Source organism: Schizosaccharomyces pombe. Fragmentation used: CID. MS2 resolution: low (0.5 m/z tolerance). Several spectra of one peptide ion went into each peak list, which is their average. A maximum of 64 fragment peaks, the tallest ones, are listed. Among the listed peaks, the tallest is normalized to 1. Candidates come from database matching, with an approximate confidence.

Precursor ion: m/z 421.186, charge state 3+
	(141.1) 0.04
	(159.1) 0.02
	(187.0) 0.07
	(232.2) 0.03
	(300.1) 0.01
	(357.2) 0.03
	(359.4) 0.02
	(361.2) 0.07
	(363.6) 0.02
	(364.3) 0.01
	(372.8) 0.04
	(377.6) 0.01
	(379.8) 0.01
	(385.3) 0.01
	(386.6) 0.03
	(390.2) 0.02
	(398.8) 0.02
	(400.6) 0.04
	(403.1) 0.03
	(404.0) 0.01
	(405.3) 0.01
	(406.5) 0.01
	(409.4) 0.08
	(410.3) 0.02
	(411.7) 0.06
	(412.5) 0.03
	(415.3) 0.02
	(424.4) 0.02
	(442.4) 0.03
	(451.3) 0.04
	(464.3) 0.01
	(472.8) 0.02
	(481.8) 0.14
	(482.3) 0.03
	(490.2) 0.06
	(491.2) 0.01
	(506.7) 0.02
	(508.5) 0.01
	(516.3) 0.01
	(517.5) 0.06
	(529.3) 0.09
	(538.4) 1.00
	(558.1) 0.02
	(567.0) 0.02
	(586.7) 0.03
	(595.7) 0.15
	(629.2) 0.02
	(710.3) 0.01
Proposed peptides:
#1 ADLDHGYEEGR	very high, 99%
Chemical formula: C52H76N16O21 | Calculated monoisotopic mass: 1260.5371 Da | Matched intensity: 65% | Bonds covered: 6 of 10 | Source protein: Nuclear cap-binding protein subunit 2 (cbc2, Q9P383) | Protein positions: 105-115 | Order not fixed by the main ion series: D4-Y7, G10-R11
Fragment annotation: [(187.0, "b2"), (232.2, "y2"), (361.2, "y3"), (386.6, "b7 2+"), (451.3, "b8 2+"), (481.8, "y8 2+"), (490.2, "y4"), (491.2, "y4 isotope"), (529.3, "y9-H2O 2+"), (538.4, "y9 2+"), (595.7, "y10 2+")]